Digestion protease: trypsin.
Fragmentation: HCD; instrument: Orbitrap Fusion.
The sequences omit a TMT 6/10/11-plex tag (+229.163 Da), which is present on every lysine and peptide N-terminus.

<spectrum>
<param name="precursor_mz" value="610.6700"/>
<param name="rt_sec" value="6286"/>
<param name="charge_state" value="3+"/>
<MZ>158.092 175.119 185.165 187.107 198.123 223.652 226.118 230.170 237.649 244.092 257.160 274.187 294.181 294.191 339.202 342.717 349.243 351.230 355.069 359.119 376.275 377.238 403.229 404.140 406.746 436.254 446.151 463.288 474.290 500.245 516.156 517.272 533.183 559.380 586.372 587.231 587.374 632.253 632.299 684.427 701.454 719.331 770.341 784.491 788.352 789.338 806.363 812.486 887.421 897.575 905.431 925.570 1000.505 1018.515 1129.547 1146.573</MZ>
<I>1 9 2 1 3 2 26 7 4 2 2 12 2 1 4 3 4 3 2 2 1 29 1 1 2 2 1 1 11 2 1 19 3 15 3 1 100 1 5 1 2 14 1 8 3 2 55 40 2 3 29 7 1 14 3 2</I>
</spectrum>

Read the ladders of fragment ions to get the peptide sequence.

Given a precursor m/z of 610.6700 and a charge of 3+, the neutral mass equals 1828.988 Da.

In the y series, reading runs from the C-terminus and begins at water plus a proton (19.018):
y1 175.119: +156.101 = R
y2 274.187: +99.068 = V
y3 403.229: +129.042 = E
y4 517.272: +114.043 = N
y5 632.299: +115.027 = D
y6 719.331: +87.032 = S
y7 806.363: +87.032 = S
y8 905.431: +99.068 = V
y9 1018.515: +113.084 = L/I
y10 1146.573: +128.058 = Q
MH+ exceeds the last y ion by 683.42, corresponding to a stretch of undetermined residues

The b-ion series, read from the N-terminus, with a start of 1.007 (one proton):
b1 377.238: +376.231 = F with the terminal +229.16
b2 474.290: +97.052 = P
b3 587.374: +113.084 = L/I
b4 684.427: +97.053 = P
b5 812.486: +128.059 = Q
b6 925.570: +113.084 = L/I

With a calculated mass of 1828.989 Da, FPLPQLVSSDNEVR is the matched peptide. Note that the steps do not separate L from I.

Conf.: secure
Peak identities: 158.09 is y1-NH3 | 175.12 is y1 | 187.11 is int. VS | 198.12 is int. PQ-CO | 226.12 is int. PQ | 230.17 is tag ion | 244.09 is int. NE | 257.16 is y2-NH3 | 274.19 is y2 | 339.20 is int. LPQ | 349.24 is a1 | 359.12 is int. DNE | 377.24 is b1 | 403.23 is y3 | 404.14 is int. SSDN | 436.25 is int. PLPQ | 446.15 is int. SDNE | 474.29 is b2 | 500.25 is y4-NH3 | 517.27 is y4 | 559.38 is a3 | 587.37 is b3 | 632.30 is y5 | 684.43 is b4 | 719.33 is y6 | 784.49 is a5 | 788.35 is y7-H2O | 789.34 is y7-NH3 | 806.36 is y7 | 812.49 is b5 | 887.42 is y8-H2O | 897.58 is a6 | 905.43 is y8 | 925.57 is b6 | 1000.51 is y9-H2O | 1018.52 is y9 | 1129.55 is y10-NH3 | 1146.57 is y10